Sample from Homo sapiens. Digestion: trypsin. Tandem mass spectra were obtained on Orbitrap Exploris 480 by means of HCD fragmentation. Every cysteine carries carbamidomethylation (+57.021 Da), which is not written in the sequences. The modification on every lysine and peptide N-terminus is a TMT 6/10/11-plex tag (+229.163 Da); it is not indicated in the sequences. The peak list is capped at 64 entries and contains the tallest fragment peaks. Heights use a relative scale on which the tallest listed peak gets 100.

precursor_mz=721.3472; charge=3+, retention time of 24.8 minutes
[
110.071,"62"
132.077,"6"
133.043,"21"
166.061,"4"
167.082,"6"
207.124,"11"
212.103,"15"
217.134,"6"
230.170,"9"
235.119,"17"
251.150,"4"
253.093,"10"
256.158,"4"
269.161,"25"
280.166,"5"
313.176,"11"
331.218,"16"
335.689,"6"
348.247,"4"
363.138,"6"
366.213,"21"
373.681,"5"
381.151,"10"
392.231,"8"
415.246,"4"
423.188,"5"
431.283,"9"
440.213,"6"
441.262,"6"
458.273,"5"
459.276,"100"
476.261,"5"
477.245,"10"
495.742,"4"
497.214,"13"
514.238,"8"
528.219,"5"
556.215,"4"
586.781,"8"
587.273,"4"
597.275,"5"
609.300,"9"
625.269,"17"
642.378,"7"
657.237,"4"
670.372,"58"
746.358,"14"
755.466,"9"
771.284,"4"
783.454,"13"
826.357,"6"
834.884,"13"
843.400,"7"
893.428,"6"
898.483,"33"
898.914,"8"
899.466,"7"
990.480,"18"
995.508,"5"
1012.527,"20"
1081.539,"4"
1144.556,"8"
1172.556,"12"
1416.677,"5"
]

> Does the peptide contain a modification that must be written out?
No modification to report.

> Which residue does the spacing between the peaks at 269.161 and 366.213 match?
Measured gap 97.052 versus residue mass 97.053: a match to proline (P).

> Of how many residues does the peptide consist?
16 residues long.

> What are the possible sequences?
1) TQPNLDNCPFHDQPHL (confidence 0.99)

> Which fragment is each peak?
110.071: imm(H) | 133.043: imm(C(cam)) | 207.124: int. PH-CO | 212.103: int. PN | 230.170: whole tag | 235.119: int. PH | 251.150: y2-H2O | 253.093: int. HD | 269.161: y2 | 331.218: b1 | 366.213: y3 | 373.681: y6++ | 381.151: int. HDQ | 431.283: a2 | 440.213: int. PNLD | 441.262: b2-H2O | 459.276: b2 | 476.261: y4-H2O | 477.245: y4-NH3 | 495.742: y8++ | 497.214: int. PFHD | 528.219: int. FHDQ | 609.300: y5 | 625.269: int. PFHDQ | 642.378: a4 | 670.372: b4 | 746.358: y6 | 755.466: a5 | 783.454: b5 | 834.884: b12++ | 893.428: y7 | 898.483: b6 | 898.914: b13++ | 990.480: y8 | 995.508: b7-NH3 | 1012.527: b7 | 1144.556: a8 | 1172.556: b8 | 1416.677: b10

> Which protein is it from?
Cystatin-C (CST3, P01034), residues 102 to 117.